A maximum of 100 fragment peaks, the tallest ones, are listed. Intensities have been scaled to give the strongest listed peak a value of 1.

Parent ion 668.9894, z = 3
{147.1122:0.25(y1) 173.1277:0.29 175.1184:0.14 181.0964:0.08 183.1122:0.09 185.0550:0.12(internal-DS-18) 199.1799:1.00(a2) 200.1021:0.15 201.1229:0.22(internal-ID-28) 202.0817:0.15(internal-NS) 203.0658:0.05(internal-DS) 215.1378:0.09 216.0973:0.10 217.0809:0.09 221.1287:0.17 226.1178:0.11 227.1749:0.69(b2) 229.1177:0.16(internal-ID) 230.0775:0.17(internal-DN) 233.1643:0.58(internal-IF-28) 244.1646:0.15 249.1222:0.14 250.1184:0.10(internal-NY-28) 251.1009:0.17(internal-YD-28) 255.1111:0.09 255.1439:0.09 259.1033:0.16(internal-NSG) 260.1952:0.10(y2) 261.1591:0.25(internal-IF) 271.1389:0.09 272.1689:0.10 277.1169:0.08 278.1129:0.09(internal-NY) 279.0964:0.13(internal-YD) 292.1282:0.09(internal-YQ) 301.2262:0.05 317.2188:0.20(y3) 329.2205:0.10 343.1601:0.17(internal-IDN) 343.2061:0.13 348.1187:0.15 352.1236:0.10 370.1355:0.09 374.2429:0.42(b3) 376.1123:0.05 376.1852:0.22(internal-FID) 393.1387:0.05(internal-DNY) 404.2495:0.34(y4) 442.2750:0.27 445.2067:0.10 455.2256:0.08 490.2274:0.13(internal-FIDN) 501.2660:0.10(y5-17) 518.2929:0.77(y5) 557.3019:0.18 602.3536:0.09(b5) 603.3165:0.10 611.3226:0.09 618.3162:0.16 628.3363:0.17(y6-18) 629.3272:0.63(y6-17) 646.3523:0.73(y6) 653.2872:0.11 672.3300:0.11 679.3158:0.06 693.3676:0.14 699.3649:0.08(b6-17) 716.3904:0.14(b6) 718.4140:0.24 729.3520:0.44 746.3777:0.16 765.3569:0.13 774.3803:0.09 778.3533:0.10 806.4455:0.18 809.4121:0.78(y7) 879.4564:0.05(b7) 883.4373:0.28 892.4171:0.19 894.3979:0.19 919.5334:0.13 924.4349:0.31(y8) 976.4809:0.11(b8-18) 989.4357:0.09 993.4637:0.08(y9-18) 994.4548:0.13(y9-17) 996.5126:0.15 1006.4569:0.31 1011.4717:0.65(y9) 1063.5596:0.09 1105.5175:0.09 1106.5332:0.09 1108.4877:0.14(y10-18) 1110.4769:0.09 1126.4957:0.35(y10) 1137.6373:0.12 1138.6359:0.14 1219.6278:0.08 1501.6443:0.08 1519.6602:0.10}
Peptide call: LIFIDNYDSDYQNSGLK
Posterior probability: 0.50
Other candidates: IIFIDNYDSDYQNSGLK (0.50)

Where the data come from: Sample source (organism): Mytilus edulis. Recorded for this sample: material: digestive gland mitochondria; extract: phosphoprotein enrichment; treatment: hypoxia-reoxygenation (10 min anoxia, 15 min reoxygenation). Protease: trypsin. Mass spectrometer: Q Exactive.